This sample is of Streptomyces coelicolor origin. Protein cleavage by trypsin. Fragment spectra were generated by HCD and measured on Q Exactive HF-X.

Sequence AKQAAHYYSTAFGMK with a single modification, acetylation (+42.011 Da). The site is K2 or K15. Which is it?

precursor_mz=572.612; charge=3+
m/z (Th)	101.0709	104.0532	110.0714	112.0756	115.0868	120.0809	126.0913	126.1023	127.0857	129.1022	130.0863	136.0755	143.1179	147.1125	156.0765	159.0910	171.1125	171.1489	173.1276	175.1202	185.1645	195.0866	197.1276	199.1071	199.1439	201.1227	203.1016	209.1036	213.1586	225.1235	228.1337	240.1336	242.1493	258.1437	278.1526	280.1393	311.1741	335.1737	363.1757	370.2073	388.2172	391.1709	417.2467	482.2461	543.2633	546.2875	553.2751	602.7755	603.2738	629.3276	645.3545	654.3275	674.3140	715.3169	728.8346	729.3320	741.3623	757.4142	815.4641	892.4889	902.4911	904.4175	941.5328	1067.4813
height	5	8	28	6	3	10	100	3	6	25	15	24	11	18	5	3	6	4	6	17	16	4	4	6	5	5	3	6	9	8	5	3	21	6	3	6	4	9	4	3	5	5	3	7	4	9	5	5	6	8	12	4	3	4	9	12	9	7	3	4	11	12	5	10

Answer: K2 (AK(+42.01)QAAHYYSTAFGMK). K2, not K15, is consistent with y1+ at 147.1125, b2+ at 242.1493 and y8+ at 904.4175.

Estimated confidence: 0.99
Interpreted peaks:
101.0709 immonium Q
104.0532 immonium M
110.0714 immonium H
120.0809 immonium F
126.0913 immonium K(ac)-NH3
129.1022 y1-H2O+
130.0863 y1-NH3+
136.0755 immonium Y
143.1179 immonium K(ac)
147.1125 y1+
225.1235 b2-NH3+
242.1493 b2+
278.1526 y2+
280.1393 AAH internal
335.1737 y3+
370.2073 b3+
482.2461 y4+
553.2751 y5+
602.7755 y10++
603.2738 y10++ M+1
654.3275 y6+
728.8346 y13-H2O++
729.3320 y13-NH3++
741.3623 y7+
904.4175 y8+
1067.4813 y9+